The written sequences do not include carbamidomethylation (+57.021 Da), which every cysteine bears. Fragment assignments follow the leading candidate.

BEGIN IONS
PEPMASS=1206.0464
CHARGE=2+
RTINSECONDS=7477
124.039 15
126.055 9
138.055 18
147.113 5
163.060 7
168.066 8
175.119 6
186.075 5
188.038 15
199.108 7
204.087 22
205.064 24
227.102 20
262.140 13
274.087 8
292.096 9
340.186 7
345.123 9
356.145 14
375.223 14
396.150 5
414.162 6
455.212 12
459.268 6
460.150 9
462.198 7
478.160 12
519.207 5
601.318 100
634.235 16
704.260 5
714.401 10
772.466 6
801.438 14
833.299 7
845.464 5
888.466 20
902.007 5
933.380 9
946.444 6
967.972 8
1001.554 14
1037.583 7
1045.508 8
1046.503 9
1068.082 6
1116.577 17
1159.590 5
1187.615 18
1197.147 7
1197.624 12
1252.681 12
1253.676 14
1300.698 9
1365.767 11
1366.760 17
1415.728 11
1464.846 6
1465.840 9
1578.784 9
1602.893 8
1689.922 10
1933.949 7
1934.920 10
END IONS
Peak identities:
147.113 → y_1
199.108 → internal-PE-CO
205.064 → b_2
227.102 → internal-PE
262.140 → y_2
274.087 → b_3-H2O
292.096 → b_3
340.186 → internal-LPE
345.123 → b_4-H2O
356.145 → internal-PEE
375.223 → y_3
414.162 → b_5-CH4SO
455.212 → internal-PEID
460.150 → b_5-H2O
478.160 → b_5
519.207 → internal-PEEY
601.318 → y_5
634.235 → internal-PEEYD
704.260 → b_7
714.401 → y_6
801.438 → y_7
833.299 → b_8
888.466 → y_8
1001.554 → y_9
1116.577 → y_10
1187.615 → y_11
1300.698 → y_12
1415.728 → y_13
1578.784 → y_14
Putative peptide: GM(ox)SADPEEYDLADLSSLPEIDK, 0.99
Modified residues: oxidation on M2 | Chemical formula: C102H159N23O42S | Error: +2.0 ppm | Matched intensity: 57% | Backbone bonds with an ion: 17 of 21 | Source protein: NADPH--cytochrome P450 reductase (Por, P37040) | Species: Mus musculus | Measured neutral mass: 2410.078 Da
Looks chimeric with: FENAFLSHVISQHQSLLGNIR/2 at m/z 1205.64, with y_1 175.119, y_4 459.268, b_4 462.198, y_7 772.466, b_8 946.444, y_9 1037.583, b_9 1045.508, y_11 1252.681, y_12 1365.767

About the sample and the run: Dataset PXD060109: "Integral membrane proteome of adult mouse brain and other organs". Sample source (organism): Mus musculus. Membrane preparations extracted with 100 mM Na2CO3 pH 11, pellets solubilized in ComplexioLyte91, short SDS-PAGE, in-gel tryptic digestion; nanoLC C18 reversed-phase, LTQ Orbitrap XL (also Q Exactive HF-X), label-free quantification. Experimental condition: genotype: wild type; material: intestine; extract: integral membrane fraction (carbonate-extracted); time: adult. Peptides were produced with trypsin as the protease.